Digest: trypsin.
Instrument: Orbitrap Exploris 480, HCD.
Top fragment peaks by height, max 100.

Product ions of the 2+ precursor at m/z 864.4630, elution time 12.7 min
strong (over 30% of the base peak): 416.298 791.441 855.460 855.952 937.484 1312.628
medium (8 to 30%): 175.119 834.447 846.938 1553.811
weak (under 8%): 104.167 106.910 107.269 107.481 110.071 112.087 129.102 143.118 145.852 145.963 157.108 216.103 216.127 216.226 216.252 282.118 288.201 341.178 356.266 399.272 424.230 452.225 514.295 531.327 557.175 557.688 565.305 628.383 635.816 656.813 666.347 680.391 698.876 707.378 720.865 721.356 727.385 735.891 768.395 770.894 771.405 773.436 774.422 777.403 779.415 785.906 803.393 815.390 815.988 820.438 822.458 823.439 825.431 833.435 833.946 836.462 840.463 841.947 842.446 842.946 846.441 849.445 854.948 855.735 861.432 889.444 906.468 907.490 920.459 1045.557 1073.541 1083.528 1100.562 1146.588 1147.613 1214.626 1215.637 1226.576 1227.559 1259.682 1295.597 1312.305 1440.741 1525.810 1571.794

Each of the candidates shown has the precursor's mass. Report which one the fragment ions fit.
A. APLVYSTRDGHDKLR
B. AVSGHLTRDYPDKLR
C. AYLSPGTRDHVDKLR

AVSGHLTRDYPDKLR, option B. A count of matched b and y ions gives 10 for A, 22 for B and 11 for C.

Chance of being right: 99%
Matched peaks:
y1	175.119
y2	288.201
y3	416.298
y4	531.327
y5	628.383
y6	791.441
y7	906.468
y11²⁺	707.378
y12²⁺	735.891
y13²⁺	779.415
b5	452.225
b6	565.305
b7	666.347
b8	822.458
b9	937.484
b10	1100.562
b12	1312.628
b12²⁺	656.813
b13	1440.741
b13²⁺	720.865
b14	1553.811
b14²⁺	777.403
y1-H2O	157.108
y3-NH3	399.272
y4-NH3	514.295
y6-H2O	773.436
y6-NH3	774.422
y7-NH3	889.444
y8-NH3	1045.557
y9-NH3	1146.588
y10-NH3	1259.682
y11-NH3²⁺	698.876
y12-NH3²⁺	727.385
y13-NH3²⁺	770.894
y14-NH3²⁺	820.438
b9-NH3	920.459
b10-NH3	1083.528
b12-NH3	1295.597
b14-H2O²⁺	768.395
a2	143.118
a5	424.230
a14	1525.810
prec-H2O²⁺	855.460
prec-NH3²⁺	855.952
int SGH	282.118
immonium H	110.071
immonium R-NH3	112.087